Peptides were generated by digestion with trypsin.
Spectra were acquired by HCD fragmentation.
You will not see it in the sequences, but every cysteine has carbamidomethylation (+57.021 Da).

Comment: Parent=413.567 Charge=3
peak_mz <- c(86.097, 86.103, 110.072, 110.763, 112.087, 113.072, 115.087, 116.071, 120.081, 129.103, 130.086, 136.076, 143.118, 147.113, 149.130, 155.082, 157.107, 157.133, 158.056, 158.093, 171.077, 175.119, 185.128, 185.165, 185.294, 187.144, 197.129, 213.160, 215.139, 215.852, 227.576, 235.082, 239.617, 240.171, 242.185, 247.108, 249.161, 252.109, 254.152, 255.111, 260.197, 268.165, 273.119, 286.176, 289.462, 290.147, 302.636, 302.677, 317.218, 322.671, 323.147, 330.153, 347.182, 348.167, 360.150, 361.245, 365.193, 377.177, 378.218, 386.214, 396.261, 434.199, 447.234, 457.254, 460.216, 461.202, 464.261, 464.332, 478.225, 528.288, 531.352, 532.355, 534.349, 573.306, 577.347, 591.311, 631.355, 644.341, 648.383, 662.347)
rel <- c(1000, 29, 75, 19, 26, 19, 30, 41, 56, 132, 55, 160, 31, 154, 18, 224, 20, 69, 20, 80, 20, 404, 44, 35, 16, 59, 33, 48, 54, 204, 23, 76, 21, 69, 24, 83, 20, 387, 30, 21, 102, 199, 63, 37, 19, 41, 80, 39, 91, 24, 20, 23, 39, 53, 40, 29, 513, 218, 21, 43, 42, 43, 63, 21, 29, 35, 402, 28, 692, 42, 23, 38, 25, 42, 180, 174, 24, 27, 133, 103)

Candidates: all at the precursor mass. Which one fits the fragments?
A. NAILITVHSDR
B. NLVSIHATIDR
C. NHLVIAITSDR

C (NHLVIAITSDR). Matched b and y fragment ions: 3 for A, 2 for B and 12 for C.

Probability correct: 0.99
Fragment matches: L/I immonium = 86.10, H immonium = 110.07, R-NH3 immonium = 112.09, y1-H2O = 157.11, internal-IA-CO = 157.13, y1-NH3 = 158.09, y1 = 175.12, internal-IA = 185.13, internal-LV-CO = 185.17, internal-IT-CO = 187.14, internal-IT-H2O = 197.13, internal-LV = 213.16, internal-IT = 215.14, b2-NH3 = 235.08, y4++ = 239.62, b2 = 252.11, internal-AIT-H2O = 268.17, y2-NH3 = 273.12, internal-AIT = 286.18, y2 = 290.15, y6-H2O++ = 322.67, b3-H2O = 347.18, b3-NH3 = 348.17, y3-NH3 = 360.15, b3 = 365.19, y3 = 377.18, b4-NH3 = 447.23, y4-H2O = 460.22, y4-NH3 = 461.20, b4 = 464.26, y4 = 478.23, b5 = 577.35, y5 = 591.31, b6-NH3 = 631.36, y6-H2O = 644.34, b6 = 648.38, y6 = 662.35